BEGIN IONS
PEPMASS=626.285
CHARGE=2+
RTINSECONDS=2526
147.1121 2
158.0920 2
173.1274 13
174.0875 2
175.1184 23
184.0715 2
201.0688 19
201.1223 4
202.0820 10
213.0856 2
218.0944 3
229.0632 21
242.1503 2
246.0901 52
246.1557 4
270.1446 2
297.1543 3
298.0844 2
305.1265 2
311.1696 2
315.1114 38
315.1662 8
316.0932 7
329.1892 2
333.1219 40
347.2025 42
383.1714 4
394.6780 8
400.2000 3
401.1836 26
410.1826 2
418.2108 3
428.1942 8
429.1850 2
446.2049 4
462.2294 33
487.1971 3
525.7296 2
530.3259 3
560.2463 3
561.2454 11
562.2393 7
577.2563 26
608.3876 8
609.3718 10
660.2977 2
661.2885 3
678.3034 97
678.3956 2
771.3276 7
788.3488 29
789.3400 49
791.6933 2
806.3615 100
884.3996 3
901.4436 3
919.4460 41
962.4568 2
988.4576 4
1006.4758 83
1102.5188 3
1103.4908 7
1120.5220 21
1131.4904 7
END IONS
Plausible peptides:
1. MNSLQTDDTAR	99%
Elemental formula: C48H82N16O21S
Share of listed intensity explained: 85%
Backbone bonds with an ion: 10 of 10
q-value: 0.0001
Precursor neutral mass: 1250.555 Da
Stretches of unproven order: none
Fragment annotation:
- y1-NH3, 158.09
- internal SL-CO, 173.13
- internal NS-CO, 174.09
- y1, 175.12
- internal NS-H2O, 184.07
- internal SL, 201.12
- internal NS, 202.08
- a2, 218.09
- b2-NH3, 229.06
- internal LQ, 242.15
- b2, 246.09
- y2, 246.16
- internal NSL-H2O, 297.15
- a3, 305.13
- b3-H2O, 315.11
- internal NSL, 315.17
- b3-NH3, 316.09
- y3-H2O, 329.19
- b3, 333.12
- y3, 347.20
- y7-H2O^2, 394.68
- a4, 418.21
- b4-H2O, 428.19
- b4, 446.20
- y4, 462.23
- y5, 577.26
- y6-H2O, 660.30
- y6, 678.30
- y7-H2O, 788.35
- y7-NH3, 789.34
- y7, 806.36
- y8-H2O, 901.44
- y8, 919.45
- y9-H2O, 988.46
- y9, 1006.48
- y10-H2O, 1102.52
- y10-NH3, 1103.49
- y10, 1120.52

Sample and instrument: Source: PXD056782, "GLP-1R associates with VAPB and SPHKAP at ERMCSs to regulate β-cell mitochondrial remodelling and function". The sample analysed here came from Rattus norvegicus. Sample details: material: beta cell line (insulinoma cells); extract: anti-FLAG co-immunoprecipitate, on-bead tryptic digest. The digestion used trypsin. Instrument: Q Exactive; fragmentation: HCD.